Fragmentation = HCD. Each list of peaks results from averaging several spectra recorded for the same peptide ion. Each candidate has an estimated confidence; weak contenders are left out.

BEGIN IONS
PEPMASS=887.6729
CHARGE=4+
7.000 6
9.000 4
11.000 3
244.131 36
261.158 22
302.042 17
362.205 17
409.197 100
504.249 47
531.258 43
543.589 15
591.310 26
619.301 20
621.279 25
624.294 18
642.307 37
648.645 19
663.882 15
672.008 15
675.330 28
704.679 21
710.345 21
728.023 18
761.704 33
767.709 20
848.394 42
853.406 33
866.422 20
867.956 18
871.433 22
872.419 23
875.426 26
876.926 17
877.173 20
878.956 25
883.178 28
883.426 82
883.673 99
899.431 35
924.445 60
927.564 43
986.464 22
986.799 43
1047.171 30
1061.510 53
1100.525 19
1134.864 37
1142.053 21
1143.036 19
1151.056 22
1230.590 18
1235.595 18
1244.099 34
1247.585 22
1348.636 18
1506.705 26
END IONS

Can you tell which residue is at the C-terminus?
Residue: lysine (K).

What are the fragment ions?
261.158 → y(2)
362.205 → y(3)
591.310 → y(5)
853.406 → y(7)
924.445 → y(8)
1061.510 → y(9)
531.258 → y(9)++
1247.585 → y(10)
624.294 → y(10)++
1348.636 → y(11)
710.345 → y(12)++
1506.705 → y(13)
1047.171 → y(28)+++
409.197 → b(3)
621.279 → b(5)
543.589 → b(14)+++
871.433 → b(15)++
619.301 → b(16)+++
1100.525 → b(20)++
1151.056 → b(21)++
767.709 → b(21)+++
1244.099 → b(22)++
875.426 → b(23)+++
986.464 → b(26)+++
244.131 → y(2)-NH3
1142.053 → b(21)-H2O++
1235.595 → b(22)-NH3++
883.178 → precursor-H2O++++
883.426 → precursor-NH3++++
883.673 → precursor-NH3++++ M+1
986.799 → b(26)+++ M+1

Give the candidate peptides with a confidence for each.
RHDPDEADRALQSHLNSVSATWHAFDQTTNK (high)

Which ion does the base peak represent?
m/z: 409.197 | Ion: b(3) | Description: the first 3 residues (RHD), charge 1+

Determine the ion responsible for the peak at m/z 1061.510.
m/z 1061.510, ion y(9), the last 9 residues (HAFDQTTNK), charge 1+.

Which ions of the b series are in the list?
b3, b5, b14, b15, b16, b20, b21, b22, b23 and b26.